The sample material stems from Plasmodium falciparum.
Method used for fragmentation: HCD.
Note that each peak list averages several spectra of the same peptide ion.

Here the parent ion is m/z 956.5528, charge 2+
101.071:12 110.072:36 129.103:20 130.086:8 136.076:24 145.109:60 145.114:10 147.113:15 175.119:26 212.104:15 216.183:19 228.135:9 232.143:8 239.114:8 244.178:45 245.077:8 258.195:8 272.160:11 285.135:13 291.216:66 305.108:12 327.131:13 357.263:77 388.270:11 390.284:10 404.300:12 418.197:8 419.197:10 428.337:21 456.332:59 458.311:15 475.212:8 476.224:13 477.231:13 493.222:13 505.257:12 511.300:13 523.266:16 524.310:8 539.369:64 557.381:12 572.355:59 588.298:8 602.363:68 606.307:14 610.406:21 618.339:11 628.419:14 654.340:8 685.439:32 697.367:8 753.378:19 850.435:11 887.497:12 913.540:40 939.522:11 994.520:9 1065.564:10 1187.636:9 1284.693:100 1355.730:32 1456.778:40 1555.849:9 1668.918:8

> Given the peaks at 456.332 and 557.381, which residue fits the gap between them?
A difference of 101.049 is observed; it matches threonine (T), residue mass 101.048.

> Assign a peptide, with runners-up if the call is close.
1) (itraq4)-VLVTAPSNVAVDQLSVR [99%]

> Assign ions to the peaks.
m/z 101.071: imm Q
m/z 145.109: intact tag
m/z 175.119: y1
m/z 216.183: a1
m/z 244.178: b1
m/z 272.160: VTA internal
m/z 357.263: b2
m/z 428.337: a3
m/z 456.332: b3
m/z 539.369: b4-H2O
m/z 557.381: b4
m/z 602.363: y5
m/z 610.406: b5-H2O
m/z 628.419: b5
m/z 887.497: y8
m/z 1187.636: y11
m/z 1284.693: y12
m/z 1355.730: y13
m/z 1456.778: y14
m/z 1555.849: y15
m/z 1668.918: y16

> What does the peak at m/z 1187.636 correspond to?
The peak at m/z 1187.636 is assigned to y11, which represents the last 11 residues (SNVAVDQLSVR), charge 1+.

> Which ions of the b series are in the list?
b1, b2, b3, b4 and b5.

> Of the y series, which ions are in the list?
y1, y5, y8, y11, y12, y13, y14, y15 and y16.